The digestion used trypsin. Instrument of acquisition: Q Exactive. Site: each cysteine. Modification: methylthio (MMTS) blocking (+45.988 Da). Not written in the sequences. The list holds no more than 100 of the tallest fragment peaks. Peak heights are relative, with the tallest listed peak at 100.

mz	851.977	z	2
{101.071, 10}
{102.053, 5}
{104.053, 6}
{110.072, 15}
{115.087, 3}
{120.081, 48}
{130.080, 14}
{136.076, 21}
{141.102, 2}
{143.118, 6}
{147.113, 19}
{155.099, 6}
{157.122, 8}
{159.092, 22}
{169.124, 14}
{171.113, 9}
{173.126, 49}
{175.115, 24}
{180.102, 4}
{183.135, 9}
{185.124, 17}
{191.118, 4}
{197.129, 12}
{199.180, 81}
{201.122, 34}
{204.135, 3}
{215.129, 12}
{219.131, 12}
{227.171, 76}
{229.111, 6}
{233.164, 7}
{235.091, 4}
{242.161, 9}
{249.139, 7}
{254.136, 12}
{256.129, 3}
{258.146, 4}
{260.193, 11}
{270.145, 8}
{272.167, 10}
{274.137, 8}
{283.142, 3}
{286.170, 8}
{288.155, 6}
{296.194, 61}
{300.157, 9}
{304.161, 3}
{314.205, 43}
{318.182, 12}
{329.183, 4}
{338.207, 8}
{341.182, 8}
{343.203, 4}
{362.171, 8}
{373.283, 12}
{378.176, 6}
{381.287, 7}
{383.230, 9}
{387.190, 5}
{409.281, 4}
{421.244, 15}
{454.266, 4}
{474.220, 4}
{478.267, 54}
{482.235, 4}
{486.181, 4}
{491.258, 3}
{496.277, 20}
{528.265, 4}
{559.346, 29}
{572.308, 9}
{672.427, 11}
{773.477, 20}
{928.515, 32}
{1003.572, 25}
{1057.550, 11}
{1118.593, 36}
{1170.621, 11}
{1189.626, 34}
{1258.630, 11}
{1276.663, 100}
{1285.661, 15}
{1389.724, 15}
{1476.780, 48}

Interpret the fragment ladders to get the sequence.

Precursor m/z = 851.977, charge = 2+, neutral mass = 1701.939 Da.

y series, C-terminal end first, starting from the mass of water plus a proton (19.018):
y1 147.113: +128.095 = K
y2 260.193: +113.080 = L/I
y3 373.283: +113.090 = L/I
y ion 559.346: +186.063 = a gap (could be W, or A + D, or E + G, in either order)
y ion 672.427: +113.081 = L/I
y ion 773.477: +101.050 = T
y ion 1003.572: +230.095 = a gap (could be E + T, or M + V, in either order)
y ion 1118.593: +115.021 = D
y ion 1189.626: +71.033 = A
y ion 1276.663: +87.037 = S
y ion 1476.780: +200.117 = a gap (could be L/I + S, or T + V, in either order)
Remaining mass between the last y ion and MH+: 226.17 = a gap consistent with L/I + L/I

These steps get as far as (226.17 Da)(200.117 Da)SAD(230.095 Da)TL(186.063 Da)LLK, leaving the gaps open. I and L are not distinguished.

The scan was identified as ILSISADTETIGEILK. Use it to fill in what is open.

IL weighs 226.168, for the gap of 226.17.
SI weighs 200.116, for the gap of 200.117.
TE weighs 230.090, for the gap of 230.095.
GE weighs 186.064, for the gap of 186.063.
The whole peptide comes to 1701.940 Da, against 1701.939 measured.

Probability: 99%
Peak labels: 147.113 [y1], 260.193 [y2], 373.283 [y3], 559.346 [y5], 672.427 [y6], 773.477 [y7], 1003.572 [y9], 1118.593 [y10], 1189.626 [y11], 1276.663 [y12], 1389.724 [y13], 1476.780 [y14], 314.205 [b3], 1258.630 [y12-H2O], 296.194 [b3-H2O], 409.281 [b4-H2O], 199.180 [a2], 143.118 [int(IG-CO)], 171.113 [int(IG)], 201.122 [int(LS)], 270.145 [int(SIS-H2O)], 288.155 [int(SIS)], 300.157 [int(IGE)], 387.190 [int(ISAD)]